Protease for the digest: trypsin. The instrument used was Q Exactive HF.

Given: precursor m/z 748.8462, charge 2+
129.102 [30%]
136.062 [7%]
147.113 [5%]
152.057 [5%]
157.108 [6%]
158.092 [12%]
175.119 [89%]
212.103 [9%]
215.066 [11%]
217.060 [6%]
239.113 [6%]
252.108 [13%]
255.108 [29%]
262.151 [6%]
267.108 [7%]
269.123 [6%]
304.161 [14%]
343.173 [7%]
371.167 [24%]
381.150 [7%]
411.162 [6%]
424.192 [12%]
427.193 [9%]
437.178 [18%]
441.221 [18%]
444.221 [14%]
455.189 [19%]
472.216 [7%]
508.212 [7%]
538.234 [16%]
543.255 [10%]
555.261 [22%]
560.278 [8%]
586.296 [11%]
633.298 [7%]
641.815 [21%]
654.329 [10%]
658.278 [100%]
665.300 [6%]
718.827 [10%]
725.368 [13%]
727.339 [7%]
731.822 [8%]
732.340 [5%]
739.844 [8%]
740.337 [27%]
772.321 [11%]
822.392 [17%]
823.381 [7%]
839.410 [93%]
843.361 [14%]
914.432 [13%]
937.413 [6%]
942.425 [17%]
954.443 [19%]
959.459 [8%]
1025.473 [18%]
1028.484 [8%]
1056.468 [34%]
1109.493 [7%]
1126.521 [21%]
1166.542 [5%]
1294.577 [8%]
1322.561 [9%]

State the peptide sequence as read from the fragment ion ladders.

Precursor (2+) at m/z 748.8462: neutral mass 1495.678 Da.

Stepping through the y ions from the C-terminus, beginning from water plus a proton (19.018):
y1 175.119: +156.101 = R
y2 304.161: +129.042 = E
y3 441.221: +137.060 = H
y4 555.261: +114.040 = N
y5 654.329: +99.068 = V
y6 725.368: +71.039 = A
y7 839.410: +114.042 = N
y8 954.443: +115.033 = D
y9 1025.473: +71.030 = A
y10 1126.521: +101.048 = T
Remainder from the last y ion to MH+: 370.16 = an unread stretch

b-ion series, N-terminus onward, starting at 1.007 (a proton):
b? 215.066: +214.059 = an unread stretch
b? 371.167: +156.101 = R
b? 472.216: +101.049 = T
b? 543.255: +71.039 = A
b? 658.278: +115.023 = D
b? 772.321: +114.043 = N
b? 843.361: +71.040 = A
b? 942.425: +99.064 = V
b? 1056.468: +114.043 = N
b? 1322.561: +266.093 = a gap consistent with E + H
From the last b ion up to MH+ less water: 156.11 = R

These steps get as far as [214.059 Da]RTADNAVNHER, leaving the gaps open.

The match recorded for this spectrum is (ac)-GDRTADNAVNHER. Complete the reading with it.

The gap of 214.059 is (ac)-GD, calculated 214.059.
Total: 1495.676 Da calculated, 1495.678 Da from the precursor.

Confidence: 99%
Ions assigned: y1-H2O 157.108; y1-NH3 158.092; y1 175.119; b2 215.066; int. HE-CO 239.113; int. NH 252.108; int. HE 267.108; y2 304.161; a3 343.173; b3 371.167; int. NHE 381.150; y3-NH3 424.192; y3 441.221; a4 444.221; b4-NH3 455.189; b4 472.216; y4-NH3 538.234; b5 543.255; y4 555.261; y11-NH3 2+ 633.298; y11 2+ 641.815; y5 654.329; b6 658.278; y6 725.368; parent-H2O 2+ 739.844; parent-NH3 2+ 740.337; b7 772.321; y7-NH3 822.392; y7 839.410; b8 843.361; a9 914.432; y8-NH3 937.413; b9 942.425; y8 954.443; y9 1025.473; b10 1056.468; y10-NH3 1109.493; y10 1126.521; a12 1294.577; b12 1322.561